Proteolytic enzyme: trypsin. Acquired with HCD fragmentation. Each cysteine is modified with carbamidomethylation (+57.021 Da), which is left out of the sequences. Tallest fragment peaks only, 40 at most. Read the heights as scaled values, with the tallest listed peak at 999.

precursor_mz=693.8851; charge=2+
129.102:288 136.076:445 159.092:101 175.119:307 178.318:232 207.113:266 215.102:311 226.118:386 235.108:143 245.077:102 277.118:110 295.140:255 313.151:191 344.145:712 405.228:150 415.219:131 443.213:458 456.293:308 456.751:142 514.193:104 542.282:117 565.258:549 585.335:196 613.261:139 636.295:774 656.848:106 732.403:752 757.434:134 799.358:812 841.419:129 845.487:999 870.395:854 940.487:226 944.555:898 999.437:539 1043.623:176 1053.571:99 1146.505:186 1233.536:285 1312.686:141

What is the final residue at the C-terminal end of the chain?
Arginine (R).

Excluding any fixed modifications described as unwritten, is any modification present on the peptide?
No modifications to list.

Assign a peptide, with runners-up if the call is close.
  VDEVVIFEPLAR	firm, 99%

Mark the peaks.
| m/z | ion |
|---|---|
| 175.119 | y1 |
| 215.102 | b2 |
| 344.145 | b3 |
| 415.219 | a4 |
| 443.213 | b4 |
| 456.293 | y4 |
| 542.282 | b5 |
| 585.335 | y5 |
| 732.403 | y6 |
| 845.487 | y7 |
| 944.555 | y8 |
| 1043.623 | y9 |
Probable second peptide in the scan: AKKPDDWVITGTPQSFEAYACMVR, charge 4, m/z 693.34; its peaks: y3 405.228, y4 565.258, y5 636.295, y6 799.358, b7 841.419, y7 870.395, b8 940.487, y8 999.437, b9 1053.571, y9 1146.505, y10 1233.536, b12 1312.686